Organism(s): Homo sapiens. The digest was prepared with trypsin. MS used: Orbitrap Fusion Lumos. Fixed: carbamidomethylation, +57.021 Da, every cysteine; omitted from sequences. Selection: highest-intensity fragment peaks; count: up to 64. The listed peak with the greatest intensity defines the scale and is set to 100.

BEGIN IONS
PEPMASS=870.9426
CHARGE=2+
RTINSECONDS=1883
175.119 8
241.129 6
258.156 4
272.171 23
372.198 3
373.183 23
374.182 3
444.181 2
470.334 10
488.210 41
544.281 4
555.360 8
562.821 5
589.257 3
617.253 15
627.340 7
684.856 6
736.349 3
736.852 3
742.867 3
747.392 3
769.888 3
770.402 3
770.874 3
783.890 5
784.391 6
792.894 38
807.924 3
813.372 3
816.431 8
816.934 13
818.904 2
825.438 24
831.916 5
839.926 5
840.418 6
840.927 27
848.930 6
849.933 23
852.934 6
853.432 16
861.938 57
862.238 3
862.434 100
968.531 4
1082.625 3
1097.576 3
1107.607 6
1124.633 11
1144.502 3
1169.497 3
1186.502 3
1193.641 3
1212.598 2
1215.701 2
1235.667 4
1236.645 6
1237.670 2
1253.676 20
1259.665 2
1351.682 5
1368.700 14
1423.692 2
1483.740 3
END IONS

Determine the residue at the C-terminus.
Arginine [R].

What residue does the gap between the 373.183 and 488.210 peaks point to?
The difference is 115.027, which corresponds to aspartate (D), residue mass 115.027.

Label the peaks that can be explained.
175.119 y1 +R, 555.360 y5, 1124.633 y10, 562.821 y10^2+, 1253.676 y11 +E, 627.340 y11^2+, 1368.700 y12 +D, 684.856 y12^2+, 1483.740 y13 +D, 258.156 b2 +TR, 373.183 b3 +D, 488.210 b4 +D, 617.253 b5 +E, 813.372 b7 +PV, 783.890 b14^2+, 1107.607 y10-NH3, 1235.667 y11-H2O, 1236.645 y11-NH3, 1351.682 y12-NH3, 241.129 b2-NH3, 1169.497 b10-NH3, 589.257 a5, 861.938 precursor-H2O^2+, 862.434 precursor-NH3^2+, 784.391 b14^2+ M+1

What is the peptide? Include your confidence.
TRDDEPVCGRPLGIR
Reliability: 0.99

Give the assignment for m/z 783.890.
The ion b14^2+ accounts for m/z 783.890: the first 14 residues (TRDDEPVCGRPLGI), charge 2+.